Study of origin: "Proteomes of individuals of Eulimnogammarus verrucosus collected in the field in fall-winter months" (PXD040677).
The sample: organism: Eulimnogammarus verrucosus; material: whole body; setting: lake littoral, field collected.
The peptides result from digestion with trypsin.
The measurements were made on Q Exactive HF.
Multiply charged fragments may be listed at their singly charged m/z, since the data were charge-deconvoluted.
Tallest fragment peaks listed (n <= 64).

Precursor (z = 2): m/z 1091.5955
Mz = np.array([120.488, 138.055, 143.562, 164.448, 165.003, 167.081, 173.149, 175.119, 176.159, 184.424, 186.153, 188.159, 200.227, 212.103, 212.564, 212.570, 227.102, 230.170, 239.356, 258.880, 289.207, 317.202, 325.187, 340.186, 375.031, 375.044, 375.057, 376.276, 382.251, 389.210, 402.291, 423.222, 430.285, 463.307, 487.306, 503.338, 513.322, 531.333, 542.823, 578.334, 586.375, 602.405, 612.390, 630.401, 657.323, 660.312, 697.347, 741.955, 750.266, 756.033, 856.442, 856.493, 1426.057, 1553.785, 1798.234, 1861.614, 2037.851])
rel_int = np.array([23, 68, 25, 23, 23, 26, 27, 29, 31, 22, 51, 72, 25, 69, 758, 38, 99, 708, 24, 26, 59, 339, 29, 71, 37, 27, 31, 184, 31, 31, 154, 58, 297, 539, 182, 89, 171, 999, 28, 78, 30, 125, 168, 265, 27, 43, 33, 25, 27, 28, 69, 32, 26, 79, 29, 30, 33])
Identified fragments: 531.333 (b3); 230.170 (cleaved tag); 463.307 (y2); 317.202 (b1); 430.285 (b2); 630.401 (b4); 376.276 (y1); 513.322 (b3-18); 612.390 (b4-18); 402.291 (a2); 602.405 (a4); 227.102 (internal-PE); 503.338 (a3); 578.334 (y3); 340.186 (internal-PEL); 856.442 (y5); 289.207 (a1); 697.347 (internal-PELTQQ); 856.493 (b6)
Possible identities: {"[TMT6plex]-SLTVPELTQQMFDSK[TMT6plex]": "firm"}
PTMs: a TMT 6/10/11-plex tag on the N-terminus and a TMT 6/10/11-plex tag on K15; Molecular formula: C91[13C]8H162N20[15N]2O30S; Mass error: +0.3 ppm; Bonds covered: 9 of 14; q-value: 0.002; Measured neutral mass: 2181.176 Da; Stretches of unproven order: P5-E6, L7-Q10, M11-F12